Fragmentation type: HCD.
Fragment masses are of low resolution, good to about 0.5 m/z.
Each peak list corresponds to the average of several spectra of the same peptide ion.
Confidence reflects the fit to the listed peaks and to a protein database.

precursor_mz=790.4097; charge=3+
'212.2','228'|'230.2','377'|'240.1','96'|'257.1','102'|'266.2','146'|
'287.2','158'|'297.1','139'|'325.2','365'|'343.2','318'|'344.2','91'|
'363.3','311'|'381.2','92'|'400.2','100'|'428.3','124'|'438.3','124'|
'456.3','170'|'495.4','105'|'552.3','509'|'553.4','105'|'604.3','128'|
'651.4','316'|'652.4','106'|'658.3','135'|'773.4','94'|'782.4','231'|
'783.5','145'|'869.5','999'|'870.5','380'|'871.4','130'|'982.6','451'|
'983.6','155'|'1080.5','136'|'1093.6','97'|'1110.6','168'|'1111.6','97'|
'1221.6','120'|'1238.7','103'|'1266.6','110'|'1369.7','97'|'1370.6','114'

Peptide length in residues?
23 residues long.

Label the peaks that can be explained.
b3-H2O (212.2), b3 (230.2), b6++ (257.1), y2 (266.2), b4-H2O (325.2), b4 (343.2), y3-H2O (363.3), y3 (381.2), a5 (428.3), b5-H2O (438.3), b5 (456.3), y4 (495.4), y5 (552.3), y5 isotope (553.4), y6 (651.4), y6 isotope (652.4), y7 (782.4), y7 isotope (783.5), y8 (869.5), y8 isotope (870.5), y9 (982.6), y9 isotope (983.6), y10-NH3 (1093.6), y10 (1110.6), y10 isotope (1111.6), y11-NH3 (1221.6), y11 (1238.7), y12 (1369.7)

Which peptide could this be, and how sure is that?
GATLIGSGIETMQQISMVGNDL[Label:13C(6)]K
Match probability: 99%
Also possible: none